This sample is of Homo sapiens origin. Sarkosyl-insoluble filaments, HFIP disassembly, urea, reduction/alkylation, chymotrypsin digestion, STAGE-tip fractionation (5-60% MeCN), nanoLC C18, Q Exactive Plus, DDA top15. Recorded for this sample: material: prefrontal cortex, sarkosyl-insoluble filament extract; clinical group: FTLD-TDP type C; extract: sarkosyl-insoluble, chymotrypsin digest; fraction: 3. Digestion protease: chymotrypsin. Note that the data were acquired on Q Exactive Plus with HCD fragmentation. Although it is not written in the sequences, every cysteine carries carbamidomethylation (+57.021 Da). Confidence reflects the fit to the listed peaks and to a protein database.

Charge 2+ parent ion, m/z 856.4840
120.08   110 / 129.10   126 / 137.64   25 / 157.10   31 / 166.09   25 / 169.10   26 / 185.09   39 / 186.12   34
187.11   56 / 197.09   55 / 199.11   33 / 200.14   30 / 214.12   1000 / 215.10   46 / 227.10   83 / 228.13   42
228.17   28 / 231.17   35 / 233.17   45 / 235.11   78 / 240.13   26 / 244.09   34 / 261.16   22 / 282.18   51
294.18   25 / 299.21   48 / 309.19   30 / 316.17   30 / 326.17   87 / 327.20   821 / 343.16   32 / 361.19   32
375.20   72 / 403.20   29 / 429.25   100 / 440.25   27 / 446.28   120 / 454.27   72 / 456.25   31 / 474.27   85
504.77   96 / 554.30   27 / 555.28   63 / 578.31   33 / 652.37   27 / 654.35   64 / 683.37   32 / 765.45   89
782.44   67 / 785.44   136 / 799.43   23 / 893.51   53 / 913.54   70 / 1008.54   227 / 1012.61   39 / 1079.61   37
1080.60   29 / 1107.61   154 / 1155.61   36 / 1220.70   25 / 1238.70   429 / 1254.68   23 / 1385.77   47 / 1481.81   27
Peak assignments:
  120.08 F immonium
  186.12 a2
  187.11 int DV-28
  197.09 b2-17
  199.11 int PT
  200.14 int NL-28
  214.12 b2
  215.10 int DV
  227.10 int PE
  228.13 int NL
  228.17 int VK
  231.17 y2
  233.17 int LF-28
  244.09 int QD
  261.16 int LF
  299.21 a3
  309.19 b3-18
  326.17 int PEV
  327.20 b3
  343.16 int QDV
  375.20 int NLF
  446.28 a4
  454.27 int PEVK
  456.25 y4-18
  474.27 b4
  555.28 int PTIQD
  652.37 int PEVKPT
  654.35 int PTIQDV
  785.44 y7
  799.43 b7
  913.54 y8
  1012.61 y9
  1220.70 b11-18
  1385.77 y12
  1481.81 b13
Ranked matches:
  VNLFPEVKPTIQDVL - 99%
Mods: none | Molecular formula: C80H130N18O23 | Monoisotopic mass: 1710.9556 Da | Precursor mass error: -1.3 ppm | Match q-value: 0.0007 | Stretches of unproven order: V1-N2, P5-E6, P9-D13, V14-L15